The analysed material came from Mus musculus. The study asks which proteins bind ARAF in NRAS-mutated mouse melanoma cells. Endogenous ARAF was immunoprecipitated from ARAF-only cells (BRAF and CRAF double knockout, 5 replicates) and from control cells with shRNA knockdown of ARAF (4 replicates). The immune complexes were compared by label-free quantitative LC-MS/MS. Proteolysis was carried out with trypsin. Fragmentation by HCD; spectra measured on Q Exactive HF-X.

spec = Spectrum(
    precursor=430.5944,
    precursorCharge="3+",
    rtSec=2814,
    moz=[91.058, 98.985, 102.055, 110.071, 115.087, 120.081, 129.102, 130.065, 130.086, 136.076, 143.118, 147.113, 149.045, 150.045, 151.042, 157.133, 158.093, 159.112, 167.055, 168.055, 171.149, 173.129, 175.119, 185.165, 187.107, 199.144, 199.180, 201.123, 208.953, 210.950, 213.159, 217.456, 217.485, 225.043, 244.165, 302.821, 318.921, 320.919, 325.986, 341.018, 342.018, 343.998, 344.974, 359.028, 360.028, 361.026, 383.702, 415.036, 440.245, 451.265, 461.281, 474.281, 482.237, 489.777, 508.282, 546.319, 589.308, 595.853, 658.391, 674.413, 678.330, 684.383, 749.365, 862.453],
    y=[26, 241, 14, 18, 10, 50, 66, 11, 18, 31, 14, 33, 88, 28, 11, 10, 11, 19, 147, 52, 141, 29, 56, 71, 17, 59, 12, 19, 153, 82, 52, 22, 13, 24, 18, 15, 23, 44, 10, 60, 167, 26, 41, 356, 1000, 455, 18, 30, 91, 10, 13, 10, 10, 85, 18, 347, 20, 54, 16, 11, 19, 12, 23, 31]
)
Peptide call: VVLVLAGRYSGR (confident, 99%)
Theoretical neutral mass: 1288.7616 Da | Matched intensity: 21% | Bonds covered: 7 of 11 | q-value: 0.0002 | Source protein: Large ribosomal subunit protein eL27 (Rpl27, P61358) | Location: 10-21 | Species: Mus musculus | Measured neutral mass: 1288.761 Da | Order not fixed by the main ion series: A6-R8, Y9-G11
Marked peaks:
546.319: y10^2+
171.149: a2
440.245: y8^2+
489.777: y9^2+
199.144: b2
175.119: y1
595.853: y11^2+
862.453: y8-17
136.076: imm(Y)
749.365: y7-17
678.330: y6-17
383.702: y7^2+
158.093: y1-17
482.237: y4